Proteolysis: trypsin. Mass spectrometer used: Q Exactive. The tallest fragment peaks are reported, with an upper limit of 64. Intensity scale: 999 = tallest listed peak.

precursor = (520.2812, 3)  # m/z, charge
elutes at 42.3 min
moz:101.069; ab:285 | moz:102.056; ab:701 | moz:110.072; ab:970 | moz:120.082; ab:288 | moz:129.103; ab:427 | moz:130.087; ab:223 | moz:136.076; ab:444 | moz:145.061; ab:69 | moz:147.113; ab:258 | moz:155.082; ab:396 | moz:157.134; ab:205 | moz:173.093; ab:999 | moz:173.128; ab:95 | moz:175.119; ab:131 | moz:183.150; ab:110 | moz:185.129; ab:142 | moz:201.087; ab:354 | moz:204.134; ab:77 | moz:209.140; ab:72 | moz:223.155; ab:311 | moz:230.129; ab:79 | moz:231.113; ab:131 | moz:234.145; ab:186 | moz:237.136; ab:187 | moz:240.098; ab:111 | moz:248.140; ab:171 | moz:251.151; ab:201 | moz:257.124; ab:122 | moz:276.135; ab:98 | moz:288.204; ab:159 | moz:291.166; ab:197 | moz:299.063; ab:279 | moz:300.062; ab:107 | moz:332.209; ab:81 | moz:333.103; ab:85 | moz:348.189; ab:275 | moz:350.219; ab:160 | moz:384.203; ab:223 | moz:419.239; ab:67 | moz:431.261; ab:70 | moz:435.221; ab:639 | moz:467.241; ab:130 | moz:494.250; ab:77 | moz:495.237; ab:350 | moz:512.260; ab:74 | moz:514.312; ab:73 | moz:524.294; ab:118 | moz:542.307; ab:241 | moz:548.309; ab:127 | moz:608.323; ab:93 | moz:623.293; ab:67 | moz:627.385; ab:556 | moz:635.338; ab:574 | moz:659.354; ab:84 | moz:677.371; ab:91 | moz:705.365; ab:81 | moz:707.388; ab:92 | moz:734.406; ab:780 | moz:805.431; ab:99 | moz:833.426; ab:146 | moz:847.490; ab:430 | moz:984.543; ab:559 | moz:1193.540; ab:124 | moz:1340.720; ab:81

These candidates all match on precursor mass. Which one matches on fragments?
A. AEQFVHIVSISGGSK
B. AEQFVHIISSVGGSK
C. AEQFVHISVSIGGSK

Answer: A, AEQFVHIVSISGGSK.

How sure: 0.99
Peaks accounted for:
ion	m/z
a2	173.09
immonium H	110.07
y8	734.41
immonium E	102.06
y5	435.22
y7	635.34
y10	984.54
y9	847.49
y1-H2O	129.10
b2	201.09
internal HI-CO	223.16
immonium F	120.08
y4	348.19
y1	147.11
y11²⁺	542.31
internal FVH	384.20
y1-NH3	130.09
internal HI	251.15
y3	291.17
internal VH	237.14
y2	234.15
internal QF-CO	248.14
internal VHI	350.22
y6	548.31
internal QF	276.14
internal QFVH	512.26
internal VH-CO	209.14
internal SG	145.06